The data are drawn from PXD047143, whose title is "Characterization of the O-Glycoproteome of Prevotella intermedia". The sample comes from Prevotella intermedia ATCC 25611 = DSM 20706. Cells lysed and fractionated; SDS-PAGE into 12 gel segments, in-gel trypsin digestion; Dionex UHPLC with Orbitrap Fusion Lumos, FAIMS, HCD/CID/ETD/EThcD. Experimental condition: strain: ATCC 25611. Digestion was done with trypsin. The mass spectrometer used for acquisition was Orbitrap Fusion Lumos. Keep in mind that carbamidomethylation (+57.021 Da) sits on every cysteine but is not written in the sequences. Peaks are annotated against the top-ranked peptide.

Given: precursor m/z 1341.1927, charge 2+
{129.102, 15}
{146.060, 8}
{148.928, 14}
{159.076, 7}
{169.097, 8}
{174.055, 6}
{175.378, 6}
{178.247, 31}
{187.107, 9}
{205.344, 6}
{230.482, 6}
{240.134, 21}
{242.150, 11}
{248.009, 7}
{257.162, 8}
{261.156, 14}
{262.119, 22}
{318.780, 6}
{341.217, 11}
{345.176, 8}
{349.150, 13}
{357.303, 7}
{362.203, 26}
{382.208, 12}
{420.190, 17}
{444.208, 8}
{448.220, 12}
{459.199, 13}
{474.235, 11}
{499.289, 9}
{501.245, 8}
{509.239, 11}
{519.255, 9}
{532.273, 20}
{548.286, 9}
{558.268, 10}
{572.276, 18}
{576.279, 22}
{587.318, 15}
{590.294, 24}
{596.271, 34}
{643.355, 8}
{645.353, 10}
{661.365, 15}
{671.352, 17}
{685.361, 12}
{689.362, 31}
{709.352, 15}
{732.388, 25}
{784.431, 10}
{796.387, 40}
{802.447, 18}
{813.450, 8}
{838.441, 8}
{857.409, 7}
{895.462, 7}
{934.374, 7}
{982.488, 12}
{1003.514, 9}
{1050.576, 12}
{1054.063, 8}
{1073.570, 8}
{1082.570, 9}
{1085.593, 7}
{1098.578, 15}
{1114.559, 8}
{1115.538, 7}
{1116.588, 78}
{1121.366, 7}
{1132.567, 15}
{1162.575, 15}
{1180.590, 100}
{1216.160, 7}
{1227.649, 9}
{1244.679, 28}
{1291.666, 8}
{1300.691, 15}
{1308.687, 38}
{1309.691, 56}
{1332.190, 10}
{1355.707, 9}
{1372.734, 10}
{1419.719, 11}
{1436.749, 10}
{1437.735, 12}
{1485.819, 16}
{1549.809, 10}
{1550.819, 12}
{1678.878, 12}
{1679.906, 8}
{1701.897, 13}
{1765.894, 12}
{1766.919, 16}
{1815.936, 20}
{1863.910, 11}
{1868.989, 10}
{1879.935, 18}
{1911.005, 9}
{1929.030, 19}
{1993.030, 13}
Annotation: y2 = 261.156, y3 = 362.203, y4 = 509.239, y5 = 596.271, y6 = 709.352, y7 = 796.387, y8 = 895.462, y9 = 982.488, y11 = 1180.590, y12 = 1308.687, y13 = 1436.749, y14 = 1549.809, y15 = 1678.878, y16 = 1765.894, y17 = 1879.935, y18 = 1993.030, y24^2 = 1291.666, b2 = 187.107, b4 = 448.220, b5 = 519.255, b6 = 576.279, b7 = 689.362, b8 = 802.447, b10 = 1003.514, b11 = 1132.567, y1-H2O = 129.102, y3-NH3 = 345.176, y5-CH4SO = 532.273, y6-CH4SO = 645.353, y7-CH4SO = 732.388, y11-CH4SO = 1116.588, y11-H2O = 1162.575, y12-CH4SO = 1244.679, y13-NH3 = 1419.719, y14-CH4SO = 1485.819, y16-CH4SO = 1701.897, y17-CH4SO = 1815.936, y18-CH4SO = 1929.030, y20-NH3^2 = 1073.570, b2-H2O = 169.097, b3-H2O = 240.134, b5-H2O = 501.245, b6-H2O = 558.268, b7-H2O = 671.352, b8-H2O = 784.431, b11-H2O = 1114.559, b11-NH3 = 1115.538, b12-H2O = 1227.649, b13-H2O = 1355.707, b18-NH3 = 1868.989, a6 = 548.286, a7 = 661.365, precursor-H2O^2 = 1332.190, SA internal = 159.076, LQ internal = 242.150, QK internal = 257.162, AW(kyn) internal = 262.119, IIN internal = 341.217, SAW(kyn) internal = 349.150, SAW(kyn)A internal = 420.190, INSE internal = 444.208, ELQK internal = 499.289, y12 M+1 = 1309.691, y14 M+1 = 1550.819
Suggested sequence: VSAW(kyn)AGIINSELQKPTSVSLSM(ox)TNK, 90%
PTMs: oxidation to kynurenine on W4 and oxidation on M22
Molecular formula: C115H193N31O40S
Theoretical neutral mass: 2680.3742 Da
Mass error: -1.2 ppm
Residues the ladder does not order: A3-W4, P15-T16, N24-K25